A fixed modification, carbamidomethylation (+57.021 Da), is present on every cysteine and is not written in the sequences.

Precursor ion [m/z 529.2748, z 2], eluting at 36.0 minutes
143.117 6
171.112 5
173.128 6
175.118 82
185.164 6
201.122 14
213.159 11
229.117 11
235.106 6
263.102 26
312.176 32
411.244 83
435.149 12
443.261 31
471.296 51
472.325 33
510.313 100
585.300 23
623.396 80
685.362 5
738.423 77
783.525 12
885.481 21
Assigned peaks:
175.118 → y1+
312.176 → y2+
411.244 → y3+
510.313 → y4+
623.396 → y5+
738.423 → y6+
435.149 → b4+
185.164 → internal LV-CO
201.122 → internal DL-CO
213.159 → internal LV
229.117 → internal DL
235.106 → internal DF-CO
263.102 → internal DF
Peptide matches: {"GDFDLVVHR": 0.99}
Modified residues: none; Formula: C47H72N14O14; Theoretical neutral mass: 1056.5352 Da; Explained intensity: 74%; Bond coverage: 6 of 8; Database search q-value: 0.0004; Order taken from the database: G1-F3

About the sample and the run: Conditions of this sample: organism: Homo sapiens; material: dental calculus (ancient). The digesting enzyme was trypsin. Recorded on Q Exactive HF.